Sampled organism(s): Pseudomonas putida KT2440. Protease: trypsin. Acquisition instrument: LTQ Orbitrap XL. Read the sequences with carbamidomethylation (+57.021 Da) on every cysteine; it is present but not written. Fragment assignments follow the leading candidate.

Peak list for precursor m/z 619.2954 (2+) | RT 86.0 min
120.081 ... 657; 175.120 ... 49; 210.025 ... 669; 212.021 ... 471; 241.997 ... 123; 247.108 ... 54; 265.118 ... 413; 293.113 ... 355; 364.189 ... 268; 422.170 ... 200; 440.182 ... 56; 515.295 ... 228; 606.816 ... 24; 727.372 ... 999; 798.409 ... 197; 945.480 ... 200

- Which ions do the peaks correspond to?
  175.120 (y1) | 515.295 (y5) | 727.372 (y7) | 364.189 (y7²⁺) | 798.409 (y8) | 945.480 (y9) | 293.113 (b2) | 440.182 (b3) | 422.170 (b3-H2O) | 265.118 (a2) | 120.081 (imm(F))

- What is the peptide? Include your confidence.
  1. EYFAPDTAPAR (almost certain, 99%)

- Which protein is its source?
  Riboflavin biosynthesis protein (ribF, Q88Q93), residues 60 to 70.

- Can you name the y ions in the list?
  y1, y5, y7, y8 and y9.

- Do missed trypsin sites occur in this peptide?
  No site was missed.